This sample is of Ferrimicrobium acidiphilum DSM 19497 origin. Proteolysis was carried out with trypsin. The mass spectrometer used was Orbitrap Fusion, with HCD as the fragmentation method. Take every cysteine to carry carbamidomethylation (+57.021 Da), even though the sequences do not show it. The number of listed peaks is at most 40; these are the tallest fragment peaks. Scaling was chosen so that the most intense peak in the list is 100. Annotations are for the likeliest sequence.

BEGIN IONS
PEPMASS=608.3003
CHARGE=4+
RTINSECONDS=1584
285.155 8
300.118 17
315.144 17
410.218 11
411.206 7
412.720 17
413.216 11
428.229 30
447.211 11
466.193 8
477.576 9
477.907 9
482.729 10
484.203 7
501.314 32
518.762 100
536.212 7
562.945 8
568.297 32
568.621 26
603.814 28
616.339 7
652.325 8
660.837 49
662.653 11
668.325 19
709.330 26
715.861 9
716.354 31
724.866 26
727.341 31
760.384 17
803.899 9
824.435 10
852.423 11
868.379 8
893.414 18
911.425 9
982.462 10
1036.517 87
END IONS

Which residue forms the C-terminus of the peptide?
The residue is arginine (R).

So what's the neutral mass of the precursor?
Evaluating 4 × (m/z − 1.00728) gives 2429.172 Da.

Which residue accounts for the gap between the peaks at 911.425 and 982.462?
Difference 71.037, in line with alanine (A) (residue mass 71.037).

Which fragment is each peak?
y9^2 (518.762); y9 (1036.517); y12^2 (660.837); y10^2 (568.297); y4 (501.314); b6 (727.341); y13-NH3^2 (716.354); b3 (428.229); y11^2 (603.814); b6-H2O (709.330); y13^2 (724.866); y16^3 (568.621); y19^3 (668.325); b8-H2O (893.414); internal PSD (300.118); y7^2 (412.720); b2 (315.144); y14^2 (760.384); y16^2 (852.423); b3-H2O (410.218); internal QNAV (413.216); y7 (824.435); b9 (982.462); y15^2 (803.899); b8 (911.425); y13-H2O^2 (715.861); internal NAV (285.155); y12-NH3^2 (652.325); b3-NH3 (411.206); internal PSDPS (484.203); internal PDAHD (536.212); y5 (616.339)

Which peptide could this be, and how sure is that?
QWIPSDPSAQNAVPDAHDPTKR - confident

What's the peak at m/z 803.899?
The peak at m/z 803.899 is the ion y15^2, which here means the last 15 residues (SAQNAVPDAHDPTKR), charge 2+.

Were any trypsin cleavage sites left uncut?
Yes; the enzyme missed 1, after K21.